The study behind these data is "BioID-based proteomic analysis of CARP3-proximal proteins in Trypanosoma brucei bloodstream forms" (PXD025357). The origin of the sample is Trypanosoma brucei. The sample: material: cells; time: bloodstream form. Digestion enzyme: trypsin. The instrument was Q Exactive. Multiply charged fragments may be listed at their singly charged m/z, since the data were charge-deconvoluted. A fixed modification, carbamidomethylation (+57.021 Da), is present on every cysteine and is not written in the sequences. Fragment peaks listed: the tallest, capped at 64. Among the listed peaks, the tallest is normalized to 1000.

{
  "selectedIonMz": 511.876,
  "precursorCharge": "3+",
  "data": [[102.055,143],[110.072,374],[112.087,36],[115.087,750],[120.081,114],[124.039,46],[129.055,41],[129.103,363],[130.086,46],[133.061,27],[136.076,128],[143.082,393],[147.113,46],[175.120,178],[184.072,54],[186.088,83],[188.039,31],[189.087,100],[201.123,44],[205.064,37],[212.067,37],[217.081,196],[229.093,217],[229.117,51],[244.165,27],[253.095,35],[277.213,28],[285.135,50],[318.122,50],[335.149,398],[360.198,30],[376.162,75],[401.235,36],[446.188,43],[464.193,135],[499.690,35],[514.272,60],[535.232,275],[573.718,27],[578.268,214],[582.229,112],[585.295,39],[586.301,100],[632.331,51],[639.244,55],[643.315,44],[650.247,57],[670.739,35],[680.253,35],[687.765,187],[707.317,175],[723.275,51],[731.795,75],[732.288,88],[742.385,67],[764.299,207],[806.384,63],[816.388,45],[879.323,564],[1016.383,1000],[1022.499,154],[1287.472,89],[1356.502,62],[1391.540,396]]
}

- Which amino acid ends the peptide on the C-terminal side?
  Arginine [R].

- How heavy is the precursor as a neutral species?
  That works out to 1532.606 Da: (m/z − 1.00728) × 3.

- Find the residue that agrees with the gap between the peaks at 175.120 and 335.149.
  gap=160.029; residue=cysteine (C) with carbamidomethylation; residue mass=160.031

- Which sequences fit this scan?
  AANNFHDNDAECR
Confidence: 0.99

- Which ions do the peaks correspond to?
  [(1016.383, "y8"), (115.087, "a2"), (879.323, "y7"), (335.149, "y2"), (1391.540, "y11"), (143.082, "b2"), (110.072, "H immonium"), (535.232, "y4"), (229.093, "NN internal"), (764.299, "y6"), (687.765, "y11-NH3²⁺"), (175.120, "y1"), (102.055, "E immonium"), (464.193, "y3"), (120.081, "F immonium"), (582.229, "y9²⁺"), (186.088, "AN internal"), (376.162, "NNF internal"), (731.795, "y12²⁺"), (650.247, "y5"), (639.244, "y10²⁺"), (723.275, "y12-NH3²⁺"), (318.122, "y2-NH3"), (285.135, "FH internal"), (446.188, "y3-H2O"), (112.087, "R-NH3 immonium"), (680.253, "b12²⁺"), (253.095, "HD internal"), (499.690, "y8-H2O²⁺"), (573.718, "y9-NH3²⁺")]